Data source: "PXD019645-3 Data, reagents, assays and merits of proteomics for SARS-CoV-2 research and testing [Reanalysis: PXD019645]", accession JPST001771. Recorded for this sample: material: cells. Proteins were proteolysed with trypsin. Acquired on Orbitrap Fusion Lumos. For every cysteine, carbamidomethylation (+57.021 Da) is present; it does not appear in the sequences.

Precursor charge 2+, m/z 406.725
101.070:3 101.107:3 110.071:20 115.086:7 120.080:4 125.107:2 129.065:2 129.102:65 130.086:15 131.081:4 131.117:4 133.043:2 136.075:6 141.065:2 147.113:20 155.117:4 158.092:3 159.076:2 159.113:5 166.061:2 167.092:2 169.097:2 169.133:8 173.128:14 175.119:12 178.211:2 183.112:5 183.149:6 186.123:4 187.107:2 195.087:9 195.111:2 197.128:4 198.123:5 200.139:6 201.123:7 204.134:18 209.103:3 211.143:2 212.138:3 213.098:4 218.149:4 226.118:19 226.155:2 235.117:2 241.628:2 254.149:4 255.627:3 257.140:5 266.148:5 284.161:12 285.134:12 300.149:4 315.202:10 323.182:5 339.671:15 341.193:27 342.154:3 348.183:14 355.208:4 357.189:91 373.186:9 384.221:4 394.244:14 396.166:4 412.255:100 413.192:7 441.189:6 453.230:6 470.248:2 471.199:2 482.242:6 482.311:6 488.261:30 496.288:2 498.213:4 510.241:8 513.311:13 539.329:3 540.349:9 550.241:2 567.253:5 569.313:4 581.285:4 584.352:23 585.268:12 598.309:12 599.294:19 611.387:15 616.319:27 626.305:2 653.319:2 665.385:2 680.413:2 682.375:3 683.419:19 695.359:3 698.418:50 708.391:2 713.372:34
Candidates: {"VPQFHGK": "very strong"}
Modifications: none
Matched intensity: 42%
Identified fragments:
101.070  immonium Q
101.107  immonium K
110.071  immonium H
120.080  immonium F
129.102  y1-18
130.086  y1-17
147.113  y1
169.133  a2
186.123  y2-18
187.107  y2-17
197.128  b2
204.134  y2
300.149  y5-17^2+
323.182  y3-18
341.193  y3
342.154  internal FHG
357.189  y6^2+
373.186  internal PQF
413.192  internal QFH
470.248  y4-18
488.261  y4
510.241  internal PQFH
599.294  y5-17
616.319  y5
713.372  y6